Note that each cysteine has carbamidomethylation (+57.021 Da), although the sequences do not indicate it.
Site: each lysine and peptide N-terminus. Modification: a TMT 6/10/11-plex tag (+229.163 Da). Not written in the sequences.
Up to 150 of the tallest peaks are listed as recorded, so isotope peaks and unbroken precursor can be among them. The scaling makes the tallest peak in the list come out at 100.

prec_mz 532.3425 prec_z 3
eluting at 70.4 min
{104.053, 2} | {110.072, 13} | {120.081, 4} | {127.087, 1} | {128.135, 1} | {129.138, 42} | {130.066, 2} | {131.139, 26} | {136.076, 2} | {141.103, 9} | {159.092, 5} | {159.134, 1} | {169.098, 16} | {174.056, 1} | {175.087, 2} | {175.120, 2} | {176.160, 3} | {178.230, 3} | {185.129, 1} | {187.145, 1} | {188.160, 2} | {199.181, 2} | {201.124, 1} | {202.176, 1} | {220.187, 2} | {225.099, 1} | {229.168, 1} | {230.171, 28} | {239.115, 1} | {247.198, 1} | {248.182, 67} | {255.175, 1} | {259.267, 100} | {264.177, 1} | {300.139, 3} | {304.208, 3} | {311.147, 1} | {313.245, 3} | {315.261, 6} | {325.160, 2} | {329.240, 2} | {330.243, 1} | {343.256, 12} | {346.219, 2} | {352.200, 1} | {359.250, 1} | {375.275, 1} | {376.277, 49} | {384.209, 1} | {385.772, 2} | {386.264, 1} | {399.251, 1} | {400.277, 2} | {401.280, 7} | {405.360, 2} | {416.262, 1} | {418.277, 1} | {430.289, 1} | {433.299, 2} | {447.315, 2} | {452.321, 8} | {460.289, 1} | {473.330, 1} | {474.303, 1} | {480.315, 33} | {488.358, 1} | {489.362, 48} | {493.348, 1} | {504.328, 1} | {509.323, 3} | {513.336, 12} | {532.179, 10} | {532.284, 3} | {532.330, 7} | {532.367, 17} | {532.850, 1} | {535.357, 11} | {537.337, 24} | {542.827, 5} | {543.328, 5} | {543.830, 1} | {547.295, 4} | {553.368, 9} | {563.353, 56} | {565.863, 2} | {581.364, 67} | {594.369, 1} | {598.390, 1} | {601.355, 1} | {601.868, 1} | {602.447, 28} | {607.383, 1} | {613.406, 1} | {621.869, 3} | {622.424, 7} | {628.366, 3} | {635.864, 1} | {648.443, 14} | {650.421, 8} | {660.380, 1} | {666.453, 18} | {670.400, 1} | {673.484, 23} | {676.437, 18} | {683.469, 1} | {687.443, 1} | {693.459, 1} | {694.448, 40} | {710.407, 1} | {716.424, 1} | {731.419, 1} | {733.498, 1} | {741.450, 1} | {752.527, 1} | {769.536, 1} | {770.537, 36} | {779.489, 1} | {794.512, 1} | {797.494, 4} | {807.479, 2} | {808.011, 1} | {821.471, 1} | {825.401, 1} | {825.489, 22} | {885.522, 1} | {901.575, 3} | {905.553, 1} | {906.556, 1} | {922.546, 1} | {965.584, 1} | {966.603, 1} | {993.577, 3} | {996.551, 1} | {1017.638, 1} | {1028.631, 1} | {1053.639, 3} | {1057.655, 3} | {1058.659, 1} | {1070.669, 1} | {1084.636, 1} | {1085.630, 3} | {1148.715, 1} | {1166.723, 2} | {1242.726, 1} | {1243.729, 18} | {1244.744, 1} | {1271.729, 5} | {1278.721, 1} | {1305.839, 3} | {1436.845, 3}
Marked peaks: 104.05 -> imm M; 110.07 -> imm H; 128.14 -> reporter ion; 129.14 -> reporter ion; 131.14 -> reporter ion; 141.10 -> int PA-CO; 169.10 -> int PA; 185.13 -> int AI; 230.17 -> whole tag; 239.12 -> int HT; 300.14 -> int MPA; 315.26 -> a1; 343.26 -> b1; 352.20 -> int HTL; 359.25 -> y1-NH3; 376.28 -> y1; 385.77 -> y5(2+); 452.32 -> a2; 480.32 -> b2; 489.36 -> y2; 553.37 -> a3; 563.35 -> b3-H2O; 581.36 -> b3; 602.45 -> y3; 666.45 -> a4; 673.48 -> y4; 676.44 -> b4-H2O; 694.45 -> b4; 770.54 -> y5; 797.49 -> a5; 807.48 -> b5-H2O; 825.49 -> b5; 901.58 -> y6; 922.55 -> b6; 965.58 -> a7; 993.58 -> b7
Best hit: IHTLMPAIIK - 0.99
Mods: only the fixed ones | Calculated monoisotopic mass: 1594.0046 Da | Error: +0.7 ppm | Intensity explained: 58% | Cleavages seen: 9 of 9 | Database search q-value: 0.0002 | Source protein: GTPase Der (der, P50743) | Location: 336-345 | Observed mass: 1594.006 Da | Stretches of unproven order: none

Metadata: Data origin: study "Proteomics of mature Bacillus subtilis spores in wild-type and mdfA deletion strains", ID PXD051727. Taxon: Bacillus subtilis PY79. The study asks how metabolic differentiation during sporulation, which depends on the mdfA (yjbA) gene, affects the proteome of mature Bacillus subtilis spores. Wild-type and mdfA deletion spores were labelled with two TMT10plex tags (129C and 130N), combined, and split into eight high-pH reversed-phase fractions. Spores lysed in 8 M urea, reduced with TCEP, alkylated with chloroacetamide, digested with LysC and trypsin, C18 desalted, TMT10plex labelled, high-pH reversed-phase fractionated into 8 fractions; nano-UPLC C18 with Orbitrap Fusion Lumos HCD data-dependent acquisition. Sample conditions: strain: PY79; material: mature spores; extract: high pH reversed-phase peptide fraction; fraction: 8. Enzyme: trypsin.